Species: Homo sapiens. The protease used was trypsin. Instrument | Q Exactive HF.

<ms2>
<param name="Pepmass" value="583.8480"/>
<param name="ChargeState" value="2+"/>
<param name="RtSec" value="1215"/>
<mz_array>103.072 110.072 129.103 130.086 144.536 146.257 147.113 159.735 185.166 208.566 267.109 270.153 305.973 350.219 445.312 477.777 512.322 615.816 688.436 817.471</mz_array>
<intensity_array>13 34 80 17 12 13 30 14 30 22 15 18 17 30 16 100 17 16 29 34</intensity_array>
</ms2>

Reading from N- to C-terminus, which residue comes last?
Lysine (K).

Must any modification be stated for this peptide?
No modifications to list.

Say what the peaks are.
147.113 is y1 +K, 445.312 is y4 +GKI, 688.436 is y6 +KD, 817.471 is y7 +E, 477.777 is y8^2 +H, 350.219 is b3 +VIH, 129.103 is y1-18, 130.086 is y1-17, 185.166 is a2, 267.109 is int HE, 110.072 is immonium H

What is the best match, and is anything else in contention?
- VIHEKDGKIK - very high, 99%